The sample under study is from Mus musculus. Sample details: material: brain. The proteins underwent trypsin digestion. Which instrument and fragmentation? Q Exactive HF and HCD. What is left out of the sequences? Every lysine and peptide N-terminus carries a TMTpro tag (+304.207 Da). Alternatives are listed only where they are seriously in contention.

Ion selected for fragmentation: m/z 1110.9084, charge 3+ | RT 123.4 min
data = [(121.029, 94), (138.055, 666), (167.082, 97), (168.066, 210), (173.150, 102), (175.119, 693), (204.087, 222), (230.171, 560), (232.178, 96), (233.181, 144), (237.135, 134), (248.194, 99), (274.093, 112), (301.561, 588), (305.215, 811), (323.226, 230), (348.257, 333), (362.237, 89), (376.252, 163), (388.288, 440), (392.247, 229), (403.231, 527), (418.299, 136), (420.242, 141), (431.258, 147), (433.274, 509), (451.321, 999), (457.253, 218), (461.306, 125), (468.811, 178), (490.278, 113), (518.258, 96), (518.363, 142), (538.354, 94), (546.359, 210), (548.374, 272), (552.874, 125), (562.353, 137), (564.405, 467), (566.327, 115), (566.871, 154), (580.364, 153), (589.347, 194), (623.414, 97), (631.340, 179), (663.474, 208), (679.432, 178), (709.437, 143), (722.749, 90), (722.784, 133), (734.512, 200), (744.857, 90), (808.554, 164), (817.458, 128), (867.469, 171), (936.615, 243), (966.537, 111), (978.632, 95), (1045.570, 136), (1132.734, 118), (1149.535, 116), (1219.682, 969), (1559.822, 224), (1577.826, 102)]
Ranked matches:
1. AKQPVIGDQNS(ph)DS(ph)DEMLAVLK, probability 99%
Mods: phosphorylation on S11 and phosphorylation on S13 | Calculated monoisotopic mass: 3329.6801 Da | Mass error: +7.0 ppm | Share of listed intensity explained: 29% | Bonds covered: 11 of 20 | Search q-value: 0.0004 | Order not shown by the fragments: P4-V5, G7-D8, Q9-E15, M16-L17
Interpreted peaks: y1 at 451.321; cleaved tag at 305.215; y2 at 564.405; a1 at 348.257; b3 at 936.615; y3 at 663.474; y4 at 734.512; b3^2 at 468.811; b2 at 808.554; b1 at 376.252; b5^2 at 566.871; b8^2 at 709.437; b5 at 1132.734; b6^2 at 623.414; y6 at 978.632